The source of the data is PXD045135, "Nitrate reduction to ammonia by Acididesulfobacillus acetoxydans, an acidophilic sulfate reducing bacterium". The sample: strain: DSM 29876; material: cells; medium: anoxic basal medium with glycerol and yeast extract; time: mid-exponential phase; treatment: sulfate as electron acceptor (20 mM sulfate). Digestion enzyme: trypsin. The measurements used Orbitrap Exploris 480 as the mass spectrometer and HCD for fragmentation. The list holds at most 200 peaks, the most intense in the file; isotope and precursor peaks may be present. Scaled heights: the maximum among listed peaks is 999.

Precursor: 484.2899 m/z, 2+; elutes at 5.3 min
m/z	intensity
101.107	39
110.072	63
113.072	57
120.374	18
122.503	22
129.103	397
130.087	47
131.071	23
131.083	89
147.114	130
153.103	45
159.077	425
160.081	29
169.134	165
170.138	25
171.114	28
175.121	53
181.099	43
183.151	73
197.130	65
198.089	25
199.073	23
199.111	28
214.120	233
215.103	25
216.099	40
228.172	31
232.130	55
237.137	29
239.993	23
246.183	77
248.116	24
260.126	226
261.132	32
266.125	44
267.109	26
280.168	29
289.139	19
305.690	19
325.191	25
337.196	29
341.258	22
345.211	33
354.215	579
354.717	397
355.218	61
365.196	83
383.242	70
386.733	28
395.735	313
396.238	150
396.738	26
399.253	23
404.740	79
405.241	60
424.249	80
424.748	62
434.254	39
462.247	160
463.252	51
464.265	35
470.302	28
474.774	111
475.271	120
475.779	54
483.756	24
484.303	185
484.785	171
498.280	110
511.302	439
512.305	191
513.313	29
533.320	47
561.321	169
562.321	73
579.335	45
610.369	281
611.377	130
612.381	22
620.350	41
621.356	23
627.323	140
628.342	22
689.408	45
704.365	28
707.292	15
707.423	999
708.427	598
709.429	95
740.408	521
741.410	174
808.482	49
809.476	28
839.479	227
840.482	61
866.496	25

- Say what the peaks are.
  101.11: a1; 110.07: immonium H; 175.12: y1; 228.17: b2; 341.26: b3; 470.30: b4; 498.28: y4; 627.32: y5; 740.41: y6; 741.41: y6 13C; 839.48: y7; 840.48: y7 13C

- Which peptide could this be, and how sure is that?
  KVIESVHR
Match confidence: 99%
Probably co-isolated: TGTPVGAHVK (2+), giving 147.11: y1; 159.08: b2; 246.18: y2; 260.13: b3; 383.24: y3; 511.30: y5; 610.37: y6; 707.42: y7